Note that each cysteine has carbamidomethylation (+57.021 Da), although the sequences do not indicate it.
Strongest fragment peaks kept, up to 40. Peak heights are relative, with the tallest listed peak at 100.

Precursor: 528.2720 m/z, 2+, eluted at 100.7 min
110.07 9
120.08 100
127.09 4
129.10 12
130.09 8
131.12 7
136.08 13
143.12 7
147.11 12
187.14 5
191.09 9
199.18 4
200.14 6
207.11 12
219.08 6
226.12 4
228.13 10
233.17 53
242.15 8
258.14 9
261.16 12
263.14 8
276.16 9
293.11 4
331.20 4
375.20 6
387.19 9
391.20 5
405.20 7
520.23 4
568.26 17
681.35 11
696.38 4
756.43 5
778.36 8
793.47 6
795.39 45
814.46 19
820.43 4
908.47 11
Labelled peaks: 147.11 = y1+; 276.16 = y2+; 405.20 = y3+; 568.26 = y4+; 681.35 = y5+; 795.39 = y6+; 908.47 = y7+; 261.16 = b2+; 375.20 = b3+; 129.10 = y1-H2O+; 130.09 = y1-NH3+; 258.14 = y2-H2O+; 387.19 = y3-H2O+; 778.36 = y6-NH3+; 233.17 = a2+; 200.14 = internal LN-CO; 228.13 = internal LN; 293.11 = internal YE; 391.20 = internal NLY; 120.08 = immonium F; 136.08 = immonium Y
Sequence: FLNLYEEK (confident)
Molecular formula: C50H74N10O15 | Monoisotopic mass: 1054.5335 Da | Error: -3.8 ppm | Backbone bonds with an ion: 7 of 7 | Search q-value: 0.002 | Protein match: Poly [ADP-ribose] polymerase 1 (PARP1, P26446) | Protein positions: 611-618 | Taxon: Gallus gallus | Specificity: one end was not made by the enzyme | Residues the ladder does not order: none

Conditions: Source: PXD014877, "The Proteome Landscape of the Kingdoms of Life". Experimental condition: organism: Gallus gallus; fraction: high-pH fraction 7. The digesting enzyme was trypsin. Fragmentation by HCD; spectra measured on Q Exactive.